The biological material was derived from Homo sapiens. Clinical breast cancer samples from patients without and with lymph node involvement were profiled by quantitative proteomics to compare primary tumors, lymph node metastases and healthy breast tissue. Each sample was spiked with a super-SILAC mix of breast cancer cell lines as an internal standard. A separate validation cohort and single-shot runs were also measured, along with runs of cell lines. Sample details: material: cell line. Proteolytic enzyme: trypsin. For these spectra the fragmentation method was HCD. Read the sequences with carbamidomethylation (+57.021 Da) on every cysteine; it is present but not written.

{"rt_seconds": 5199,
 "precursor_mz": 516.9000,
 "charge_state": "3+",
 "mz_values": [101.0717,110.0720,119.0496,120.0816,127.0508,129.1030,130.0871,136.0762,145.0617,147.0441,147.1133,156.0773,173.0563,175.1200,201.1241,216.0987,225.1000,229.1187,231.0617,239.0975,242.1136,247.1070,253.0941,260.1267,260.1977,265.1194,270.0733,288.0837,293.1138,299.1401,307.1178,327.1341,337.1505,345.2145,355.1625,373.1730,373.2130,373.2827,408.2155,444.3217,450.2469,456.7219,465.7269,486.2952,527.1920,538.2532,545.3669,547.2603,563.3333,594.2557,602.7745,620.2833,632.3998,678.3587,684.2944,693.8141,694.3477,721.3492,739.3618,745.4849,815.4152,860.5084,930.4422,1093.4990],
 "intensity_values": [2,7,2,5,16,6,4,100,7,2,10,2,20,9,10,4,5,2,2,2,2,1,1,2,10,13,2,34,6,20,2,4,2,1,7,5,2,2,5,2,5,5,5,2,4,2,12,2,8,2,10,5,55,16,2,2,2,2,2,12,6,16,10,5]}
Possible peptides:
1. YYEYN[+0.9840]HDLFQR	99%
Matched intensity: 49%; Protein match: Protein salvador homolog 1 (SAV1, Q9H4B6); Taxon: Homo sapiens; Measured neutral mass: 1547.678 Da; Residues whose order the peaks leave open: F9-Q10
Identified fragments: {"175.12": "y1", "450.25": "y3", "563.33": "y4", "678.36": "y5", "815.42": "y6", "408.22": "y6++", "930.44": "y7", "465.73": "y7++", "1093.50": "y8", "547.26": "y8++", "327.13": "b2", "456.72": "y7-H2O++", "538.25": "y8-H2O++", "602.77": "y9-H2O++", "684.29": "y10-H2O++", "299.14": "a2", "201.12": "int DL-CO", "225.10": "int N[+0.9840]H-CO", "229.12": "int DL", "253.09": "int N[+0.9840]H", "265.12": "int YE-CO", "293.11": "int YE", "101.07": "immonium Q", "110.07": "immonium H", "120.08": "immonium F", "136.08": "immonium Y"}